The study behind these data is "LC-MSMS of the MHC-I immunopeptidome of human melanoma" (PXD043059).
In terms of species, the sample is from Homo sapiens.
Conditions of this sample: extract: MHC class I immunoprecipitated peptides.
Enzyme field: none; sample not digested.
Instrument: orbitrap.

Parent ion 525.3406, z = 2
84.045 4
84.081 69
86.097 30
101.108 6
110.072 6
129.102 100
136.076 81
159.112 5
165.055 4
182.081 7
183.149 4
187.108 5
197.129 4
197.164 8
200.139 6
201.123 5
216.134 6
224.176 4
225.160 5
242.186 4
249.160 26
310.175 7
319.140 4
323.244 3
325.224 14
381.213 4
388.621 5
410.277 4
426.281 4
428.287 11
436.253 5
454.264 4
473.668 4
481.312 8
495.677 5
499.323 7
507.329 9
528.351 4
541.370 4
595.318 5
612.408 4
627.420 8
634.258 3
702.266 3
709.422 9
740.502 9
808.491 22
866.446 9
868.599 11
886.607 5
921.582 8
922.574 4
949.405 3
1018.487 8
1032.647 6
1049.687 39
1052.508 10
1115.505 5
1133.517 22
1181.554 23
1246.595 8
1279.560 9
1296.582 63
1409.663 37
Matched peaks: y1 182.081, y2 310.175, y3 381.213, y6 709.422, y7 808.491, y8 921.582, b2 242.186, b4 428.287, b7 740.502, b8 868.599, b2-H2O 224.176, b2-NH3 225.160, b3-H2O 323.244, b4-H2O 410.277, a1 101.108, Imm-K-NH3 84.081, Imm-L/I 86.097, Imm-Y 136.076
Peptide call: KLVSKIAKY
Posterior probability: 98%
Alternatives: n/a
Error: +2.1 ppm | Bonds covered: 7 of 8 | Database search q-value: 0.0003 | Taxon: Homo sapiens | Measured neutral mass: 1048.667 Da | Order taken from the database: K5-I6